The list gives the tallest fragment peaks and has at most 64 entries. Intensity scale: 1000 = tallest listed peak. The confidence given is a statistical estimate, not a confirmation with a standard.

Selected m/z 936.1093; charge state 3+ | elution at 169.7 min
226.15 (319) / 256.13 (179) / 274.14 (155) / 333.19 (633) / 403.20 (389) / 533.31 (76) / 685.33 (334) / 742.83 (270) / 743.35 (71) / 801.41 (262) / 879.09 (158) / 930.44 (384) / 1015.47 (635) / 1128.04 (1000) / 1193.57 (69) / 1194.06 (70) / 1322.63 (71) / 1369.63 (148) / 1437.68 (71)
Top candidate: TATFMPKPLYGDN[+0.9840]GSGMHVHMSIWK
Reliability: 65%
Other possibilities: TATFMPKPLYGDN[+0.9840]GSGMHVHMSLWK, probability 25%
These differ only by I and L, which have the same mass.
Fragment matches (top candidate): 226.15 (internal PK) | 256.13 (b3-H2O) | 274.14 (b3) | 333.19 (y2) | 403.20 (b4-H2O) | 533.31 (y4) | 685.33 (y12^2+) | 742.83 (y13^2+) | 801.41 (y6) | 930.44 (parent-NH3^3+) | 1015.47 (y18^2+) | 1128.04 (y20^2+) | 1193.57 (y21^2+) | 1322.63 (b12) | 1369.63 (y12) | 1437.68 (b13)

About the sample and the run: Sample source (organism): Pseudomonas putida KT2440. Sample details: strain: PaW85 (KT2440 isogenic); material: whole cells; genotype: truA deletion; medium: M9 glucose + casamino acids; time: mid-log phase. The proteins were cleaved with trypsin. Note that the instrument was LTQ Orbitrap XL.